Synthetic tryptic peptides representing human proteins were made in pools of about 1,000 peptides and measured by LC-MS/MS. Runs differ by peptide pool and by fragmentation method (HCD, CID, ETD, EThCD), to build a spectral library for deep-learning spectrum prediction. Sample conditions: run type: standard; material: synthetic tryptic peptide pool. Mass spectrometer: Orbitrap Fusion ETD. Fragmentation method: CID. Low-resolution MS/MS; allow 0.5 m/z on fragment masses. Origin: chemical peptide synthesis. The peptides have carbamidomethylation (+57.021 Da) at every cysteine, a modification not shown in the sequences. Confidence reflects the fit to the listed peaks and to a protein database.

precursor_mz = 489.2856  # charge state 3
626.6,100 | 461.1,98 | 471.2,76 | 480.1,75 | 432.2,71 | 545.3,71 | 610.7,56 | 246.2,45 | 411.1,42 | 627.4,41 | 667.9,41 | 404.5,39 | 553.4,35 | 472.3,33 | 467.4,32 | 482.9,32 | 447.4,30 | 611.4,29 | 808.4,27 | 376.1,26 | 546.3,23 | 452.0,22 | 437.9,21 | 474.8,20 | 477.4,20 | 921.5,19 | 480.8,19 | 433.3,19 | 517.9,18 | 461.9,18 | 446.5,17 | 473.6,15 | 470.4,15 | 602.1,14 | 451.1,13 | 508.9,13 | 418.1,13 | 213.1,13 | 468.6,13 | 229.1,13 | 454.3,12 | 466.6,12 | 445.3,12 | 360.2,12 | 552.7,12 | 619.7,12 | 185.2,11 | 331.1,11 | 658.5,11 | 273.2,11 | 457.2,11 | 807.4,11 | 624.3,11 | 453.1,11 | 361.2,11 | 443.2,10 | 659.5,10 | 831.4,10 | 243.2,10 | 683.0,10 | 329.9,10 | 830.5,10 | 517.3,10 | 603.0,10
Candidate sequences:
* LN[Deamidated]HLLTDILADVK (85%)
Modifications: deamidation on N2
Molecular formula: C66H112N16O21
Precursor mass error: +11.0 ppm
Share of listed intensity explained: 31%
Measured neutral mass: 1464.835 Da
Residues the ladder does not order: L1-N2, H3-L5, T6-D7, V12-K13
What each peak is: {"b8(2+)": 461.1, "y4": 432.2, "y5": 545.3, "y2": 246.2, "b10(2+)": 553.4, "b7": 808.4, "y5 isotope": 546.3, "y8(2+)": 437.9, "b8": 921.5, "y4 isotope": 433.3, "b9(2+)": 517.9, "b2": 229.1, "y11(2+)": 619.7, "y6": 658.5, "y6(2+)": 329.9}